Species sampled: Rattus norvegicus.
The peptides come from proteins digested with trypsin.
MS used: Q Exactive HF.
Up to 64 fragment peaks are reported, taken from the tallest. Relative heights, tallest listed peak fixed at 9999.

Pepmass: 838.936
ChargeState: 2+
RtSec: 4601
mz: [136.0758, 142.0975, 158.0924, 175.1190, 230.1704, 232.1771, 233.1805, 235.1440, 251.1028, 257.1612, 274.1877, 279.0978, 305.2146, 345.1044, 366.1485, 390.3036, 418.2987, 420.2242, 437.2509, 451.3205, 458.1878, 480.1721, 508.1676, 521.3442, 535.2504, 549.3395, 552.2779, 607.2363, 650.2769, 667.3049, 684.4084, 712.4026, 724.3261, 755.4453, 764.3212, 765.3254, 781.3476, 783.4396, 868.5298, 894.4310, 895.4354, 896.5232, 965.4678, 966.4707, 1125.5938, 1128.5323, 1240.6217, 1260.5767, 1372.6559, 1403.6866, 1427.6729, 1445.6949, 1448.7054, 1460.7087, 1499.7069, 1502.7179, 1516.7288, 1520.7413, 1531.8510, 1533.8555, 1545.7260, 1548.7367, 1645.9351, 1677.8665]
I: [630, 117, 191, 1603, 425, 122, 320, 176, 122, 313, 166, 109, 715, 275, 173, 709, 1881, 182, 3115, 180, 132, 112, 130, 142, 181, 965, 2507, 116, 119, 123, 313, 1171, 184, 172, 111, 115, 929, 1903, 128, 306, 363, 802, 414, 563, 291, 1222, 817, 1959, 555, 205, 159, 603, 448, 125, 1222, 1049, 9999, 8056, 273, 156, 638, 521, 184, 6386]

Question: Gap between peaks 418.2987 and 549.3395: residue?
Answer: The spacing comes out at 131.0408. That corresponds to methionine (M), residue mass 131.0405.

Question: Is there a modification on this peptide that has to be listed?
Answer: Yes. The peptide carries the following: a TMTpro tag on the N-terminus.

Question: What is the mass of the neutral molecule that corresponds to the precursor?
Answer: It comes to 1675.857 Da, via (m/z − 1.00728) × 2.

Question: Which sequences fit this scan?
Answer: [TMTpro]-LMYAIGGDDYVR
Reliability: very strong

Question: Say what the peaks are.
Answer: 136.08 [Imm-Y]; 158.09 [y1-NH3+]; 175.12 [y1+]; 257.16 [y2-NH3+]; 274.19 [y2+]; 305.21 [tag ion]; 345.10 [int(GGDD)]; 366.15 [int(MYA)]; 390.30 [a1+]; 418.30 [b1+]; 420.22 [y3-NH3+]; 437.25 [y3+]; 521.34 [a2+]; 535.25 [y4-NH3+]; 549.34 [b2+]; 552.28 [y4+]; 650.28 [y5-NH3+]; 667.30 [y5+]; 684.41 [a3+]; 712.40 [b3+]; 724.33 [y6+]; 755.45 [a4+]; 764.32 [y7-NH3+]; 781.35 [y7+]; 783.44 [b4+]; 868.53 [a5+]; 894.43 [y8+]; 896.52 [b5+]; 965.47 [y9+]; 1125.59 [b8+]; 1128.53 [y10+]; 1240.62 [b9+]; 1403.69 [b10+]

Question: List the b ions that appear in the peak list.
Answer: b1, b2, b3, b4, b5, b8, b9 and b10.

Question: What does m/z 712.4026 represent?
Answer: m/z 712.4026 corresponds to b3+, i.e. the first 3 residues (LMY), charge 1+.